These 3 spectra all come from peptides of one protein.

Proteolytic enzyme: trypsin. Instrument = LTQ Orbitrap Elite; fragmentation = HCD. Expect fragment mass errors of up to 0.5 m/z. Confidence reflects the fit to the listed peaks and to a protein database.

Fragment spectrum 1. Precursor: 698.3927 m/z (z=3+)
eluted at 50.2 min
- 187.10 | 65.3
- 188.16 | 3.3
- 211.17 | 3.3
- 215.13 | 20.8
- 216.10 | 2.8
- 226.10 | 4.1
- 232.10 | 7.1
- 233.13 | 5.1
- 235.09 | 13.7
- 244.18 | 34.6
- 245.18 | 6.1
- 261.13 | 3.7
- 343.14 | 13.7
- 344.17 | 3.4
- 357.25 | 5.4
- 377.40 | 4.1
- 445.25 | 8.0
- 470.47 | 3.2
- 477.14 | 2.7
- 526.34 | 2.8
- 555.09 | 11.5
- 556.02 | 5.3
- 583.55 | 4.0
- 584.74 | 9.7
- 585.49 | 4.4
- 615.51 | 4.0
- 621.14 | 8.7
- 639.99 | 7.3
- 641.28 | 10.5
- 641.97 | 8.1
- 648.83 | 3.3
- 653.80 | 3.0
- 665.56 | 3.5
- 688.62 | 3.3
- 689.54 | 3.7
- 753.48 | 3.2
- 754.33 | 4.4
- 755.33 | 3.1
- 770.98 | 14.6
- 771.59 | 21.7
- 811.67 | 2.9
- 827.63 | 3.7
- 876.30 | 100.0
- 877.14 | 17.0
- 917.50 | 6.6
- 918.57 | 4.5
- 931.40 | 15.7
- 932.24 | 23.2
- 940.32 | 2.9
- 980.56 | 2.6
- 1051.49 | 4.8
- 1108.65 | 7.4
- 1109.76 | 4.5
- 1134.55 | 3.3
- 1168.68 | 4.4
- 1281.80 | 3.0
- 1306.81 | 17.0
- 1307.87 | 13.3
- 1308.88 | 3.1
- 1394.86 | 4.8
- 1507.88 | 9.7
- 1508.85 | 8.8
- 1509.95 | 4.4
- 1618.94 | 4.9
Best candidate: DVQPLPHPTPEALDIIIPK
P(correct): 99%
Annotation: 244.18 y2 +PK, 357.25 y3 +I, 470.47 y4 +I, 583.55 y5 +I, 811.67 y7 +LD, 1108.65 y10 +PEA, 555.09 y10++, 1306.81 y12 +PT, 653.80 y12++, 770.98 y14++ +PH, 827.63 y15++ +L, 876.30 y16++ +P, 584.74 y16+++, 940.32 y17++ +Q, 215.13 b2 +DV, 343.14 b3 +Q, 641.97 b12++, 226.10 y2-H2O, 621.14 y17-H2O+++, 980.56 y18-H2O++, 689.54 b13-H2O++, 187.10 a2, 931.40 y17-H2O++ or y17-NH3++, 1109.76 y10 iso1, 1307.87 y12 iso1

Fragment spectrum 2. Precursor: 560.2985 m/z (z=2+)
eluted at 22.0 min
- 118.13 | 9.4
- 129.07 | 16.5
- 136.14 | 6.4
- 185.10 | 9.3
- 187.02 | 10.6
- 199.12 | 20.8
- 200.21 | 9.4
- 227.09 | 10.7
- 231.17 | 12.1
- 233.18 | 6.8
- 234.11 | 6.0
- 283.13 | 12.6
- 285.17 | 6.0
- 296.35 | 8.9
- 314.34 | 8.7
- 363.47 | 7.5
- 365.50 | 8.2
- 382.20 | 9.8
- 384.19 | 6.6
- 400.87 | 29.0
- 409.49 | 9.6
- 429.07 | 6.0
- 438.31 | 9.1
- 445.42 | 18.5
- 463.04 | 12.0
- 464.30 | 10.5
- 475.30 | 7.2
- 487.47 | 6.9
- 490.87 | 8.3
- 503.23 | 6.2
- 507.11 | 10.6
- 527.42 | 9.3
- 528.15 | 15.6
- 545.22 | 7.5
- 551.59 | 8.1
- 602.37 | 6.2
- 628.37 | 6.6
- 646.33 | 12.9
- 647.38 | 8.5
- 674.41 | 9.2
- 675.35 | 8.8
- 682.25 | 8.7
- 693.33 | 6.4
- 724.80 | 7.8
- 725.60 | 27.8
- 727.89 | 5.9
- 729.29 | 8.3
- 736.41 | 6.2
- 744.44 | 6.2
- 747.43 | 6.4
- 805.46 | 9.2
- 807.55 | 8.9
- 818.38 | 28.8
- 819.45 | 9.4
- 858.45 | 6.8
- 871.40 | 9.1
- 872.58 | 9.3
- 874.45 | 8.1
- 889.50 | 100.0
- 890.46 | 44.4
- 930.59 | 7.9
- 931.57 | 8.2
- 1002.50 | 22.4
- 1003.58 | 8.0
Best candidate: KSVDDTTAAIV
P(correct): 99%
Annotation: 118.13 y1 +V, 231.17 y2 +I, 805.46 y8, 545.22 b5, 646.33 b6 +T, 747.43 b7 +T, 818.38 b8 +A, 889.50 b9 +A, 445.42 b9++, 1002.50 b10 +I, 285.17 y3-NH3, 199.12 b2-NH3, 528.15 b5-NH3, 628.37 b6-H2O, 729.29 b7-H2O, 871.40 b9-H2O, 551.59 prec-H2O++, 819.45 b8 iso1, 890.46 b9 iso1, 1003.58 b10 iso1

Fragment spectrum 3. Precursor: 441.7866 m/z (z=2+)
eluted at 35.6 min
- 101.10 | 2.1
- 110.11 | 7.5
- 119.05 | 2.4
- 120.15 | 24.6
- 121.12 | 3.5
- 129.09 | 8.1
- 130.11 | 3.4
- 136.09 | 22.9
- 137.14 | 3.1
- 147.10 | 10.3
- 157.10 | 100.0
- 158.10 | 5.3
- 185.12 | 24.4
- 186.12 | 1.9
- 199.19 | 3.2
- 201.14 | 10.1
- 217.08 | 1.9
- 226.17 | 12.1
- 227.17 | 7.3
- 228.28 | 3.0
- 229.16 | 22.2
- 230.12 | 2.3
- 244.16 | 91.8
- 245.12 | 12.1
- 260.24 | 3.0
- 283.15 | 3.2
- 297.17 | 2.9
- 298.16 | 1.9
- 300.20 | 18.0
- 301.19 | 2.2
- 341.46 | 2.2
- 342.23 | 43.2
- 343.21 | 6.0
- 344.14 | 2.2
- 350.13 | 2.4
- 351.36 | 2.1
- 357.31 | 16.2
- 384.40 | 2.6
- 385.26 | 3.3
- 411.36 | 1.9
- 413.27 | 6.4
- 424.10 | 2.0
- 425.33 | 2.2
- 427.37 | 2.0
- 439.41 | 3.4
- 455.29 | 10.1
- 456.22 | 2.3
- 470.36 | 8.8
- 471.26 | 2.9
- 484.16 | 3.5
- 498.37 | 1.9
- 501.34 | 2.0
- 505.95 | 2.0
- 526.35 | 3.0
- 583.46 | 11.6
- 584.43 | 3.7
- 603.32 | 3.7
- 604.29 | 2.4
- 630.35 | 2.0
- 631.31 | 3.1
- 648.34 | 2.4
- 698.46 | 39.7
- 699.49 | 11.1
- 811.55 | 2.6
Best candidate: ALDIIIPK
P(correct): 99%
Annotation: 147.10 y1 +K, 244.16 y2 +P, 357.31 y3 +I, 470.36 y4 +I, 583.46 y5 +I, 698.46 y6 +D, 811.55 y7 +L, 185.12 b2 +AL, 300.20 b3 +D, 413.27 b4 +I, 526.35 b5 +I, 129.09 y1-H2O, 226.17 y2-H2O, 157.10 a2, 385.26 a4, 471.26 y4 iso1, 584.43 y5 iso1, 699.49 y6 iso1

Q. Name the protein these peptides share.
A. cellulase (Ccel_0286, B8I593, Ruminiclostridium cellulolyticum).

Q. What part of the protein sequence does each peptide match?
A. KSVDDTTAAIV (181-191), DVQPLPHPTPEALDIIIPK (256-274), ALDIIIPK (267-274).

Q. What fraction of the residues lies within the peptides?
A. 30/308 residues (10%).